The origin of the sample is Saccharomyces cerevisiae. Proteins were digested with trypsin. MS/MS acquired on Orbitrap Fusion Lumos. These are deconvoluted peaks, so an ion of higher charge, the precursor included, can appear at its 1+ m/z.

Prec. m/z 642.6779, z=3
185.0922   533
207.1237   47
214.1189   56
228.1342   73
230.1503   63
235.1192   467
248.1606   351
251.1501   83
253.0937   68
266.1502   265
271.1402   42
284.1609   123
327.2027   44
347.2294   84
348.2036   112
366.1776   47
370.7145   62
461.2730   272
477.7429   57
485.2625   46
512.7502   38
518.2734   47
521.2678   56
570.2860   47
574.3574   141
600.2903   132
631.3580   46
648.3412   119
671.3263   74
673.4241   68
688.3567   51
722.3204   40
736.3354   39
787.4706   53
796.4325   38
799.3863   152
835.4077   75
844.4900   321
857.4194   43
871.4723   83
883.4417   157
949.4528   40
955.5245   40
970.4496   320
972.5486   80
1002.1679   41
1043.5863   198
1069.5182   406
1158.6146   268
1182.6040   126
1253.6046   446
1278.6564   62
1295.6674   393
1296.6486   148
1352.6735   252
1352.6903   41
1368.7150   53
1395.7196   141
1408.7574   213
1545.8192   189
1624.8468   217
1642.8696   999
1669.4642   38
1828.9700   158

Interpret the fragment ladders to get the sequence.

Neutral precursor mass: 1925.012 Da, from m/z 642.6779 at charge 3+.

The y ions, taken from the C-terminus, build up from water plus a proton (19.018):
y2 248.1606: +229.1428 = a gap that could be K + T
y3 347.2294: +99.0688 = V
y4 461.2730: +114.0436 = N
y5 574.3574: +113.0844 = L/I
y6 673.4241: +99.0667 = V
y7 787.4706: +114.0465 = N
y8 844.4900: +57.0194 = G
y9 972.5486: +128.0586 = Q
y10 1043.5863: +71.0377 = A
y11 1158.6146: +115.0283 = D
y12 1295.6674: +137.0528 = H
y13 1408.7574: +113.0900 = L/I
y14 1545.8192: +137.0618 = H
y15 1642.8696: +97.0504 = P
y17 1828.9700: +186.1004 = a gap that could be S + V
Step from the last y ion to MH+: 97.05 = P

b series, N-terminal residue first, counted from a proton (1.007):
b2 185.0922: +184.0849 = a gap that could be P + S
b3 284.1609: +99.0687 = V
b5 518.2734: +234.1125 = a gap that could be A + Y, or F + S, or H + P
b6 631.3580: +113.0846 = L/I
b8 883.4417: +252.0837 = a gap that could be D + H
b(n) 1253.6046: +370.1629 = an unread stretch
b(n) 1352.6735: +99.0689 = V

The complement of y 1828.9700 lies 87.04 from b 185.0922: S

Putting the steps together: PSVPHLHDAQGNVLNV[gap 229.1428]. This is not a full sequence. Each L may be isoleucine.

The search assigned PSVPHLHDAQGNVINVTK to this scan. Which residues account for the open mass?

229.1428 = TK (calculated 229.143)
Peptide mass: 1925.012 Da (calculated).

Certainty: 99%
Fragment assignments: y15 (1642.8696) | b2 (185.0922) | internal PH (235.1192) | b12 (1253.6046) | y12 (1295.6674) | y2 (248.1606) | y8 (844.4900) | y4 (461.2730) | y11 (1158.6146) | b3-H2O (266.1502) | b13 (1352.6735) | y15-H2O (1624.8468) | y13 (1408.7574) | y10 (1043.5863) | y14 (1545.8192) | y17 (1828.9700) | b8 (883.4417) | y5 (574.3574) | internal PHLHD (600.2903) | b3 (284.1609) | y12^2 (648.3412) | internal PHL (348.2036) | y3 (347.2294) | internal HL (251.1501) | y16^2 (871.4723) | y9 (972.5486) | internal PHLHDA (671.3263) | internal IN (228.1342) | internal HD (253.0937) | y6 (673.4241) | y2-H2O (230.1503) | y12-NH3 (1278.6564) | b9^2 (477.7429) | internal NV (214.1189) | y7 (787.4706) | b11^2 (570.2860) | internal PH-CO (207.1237) | b5 (518.2734) | internal LHD (366.1776) | internal PHLH (485.2625) | b6 (631.3580) | internal NVI (327.2027) | internal GNV (271.1402) | y9-NH3 (955.5245)